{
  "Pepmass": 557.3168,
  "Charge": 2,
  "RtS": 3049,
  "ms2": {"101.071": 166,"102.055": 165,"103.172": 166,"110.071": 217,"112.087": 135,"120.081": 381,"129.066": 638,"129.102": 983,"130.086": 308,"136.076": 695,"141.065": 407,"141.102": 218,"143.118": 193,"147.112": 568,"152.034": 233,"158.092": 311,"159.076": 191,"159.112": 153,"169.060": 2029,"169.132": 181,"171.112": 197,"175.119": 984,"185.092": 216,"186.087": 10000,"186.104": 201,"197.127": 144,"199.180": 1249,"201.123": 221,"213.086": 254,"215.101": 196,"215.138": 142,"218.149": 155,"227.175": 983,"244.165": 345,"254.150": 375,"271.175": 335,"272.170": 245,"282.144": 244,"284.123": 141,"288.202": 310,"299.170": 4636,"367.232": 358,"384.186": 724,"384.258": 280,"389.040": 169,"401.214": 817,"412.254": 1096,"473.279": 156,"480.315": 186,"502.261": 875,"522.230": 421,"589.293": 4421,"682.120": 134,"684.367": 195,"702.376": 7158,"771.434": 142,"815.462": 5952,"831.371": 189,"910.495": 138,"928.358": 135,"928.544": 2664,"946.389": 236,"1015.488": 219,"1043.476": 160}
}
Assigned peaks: 101.071 immonium Q, 102.055 immonium E, 112.087 immonium R-NH3, 158.092 a2, 169.060 b2-NH3, 175.119 y1, 186.087 b2, 199.180 internal II-CO, 201.123 internal IS, 227.175 internal II, 271.175 a3, 282.144 b3-NH3, 299.170 b3, 384.186 y3-NH3, 384.258 a4, 401.214 y3, 412.254 b4, 502.261 y4, 589.293 y5, 684.367 y6-H2O, 702.376 y6, 815.462 y7, 928.544 y8
Best match: GQIIISTPER
How sure: secure, 99%
Mods: none
Monoisotopic mass: 1112.6190 Da
Matched intensity: 80%
Cleavages seen: 7 of 9
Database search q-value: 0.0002
Protein: RNA helicase (AXG93_1130s1780, A0A176VG96)
Location: 1450-1459
Protein's organism: Marchantia polymorpha
Neutral mass: 1112.619 Da

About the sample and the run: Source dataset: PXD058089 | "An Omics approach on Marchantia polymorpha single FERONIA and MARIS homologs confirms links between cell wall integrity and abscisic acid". Species: Marchantia polymorpha. Conditions of this sample: run type: fraction series; material: thallus with rhizoids; pooled conditions: Tak-1, Tak-2, Mpfer-1, Mpmri-1; extract: strong cation exchange fractionation; fraction: SCX fraction 6. Digestion of the proteins employed trypsin. The spectra come from Q Exactive Plus, and fragmentation was by HCD.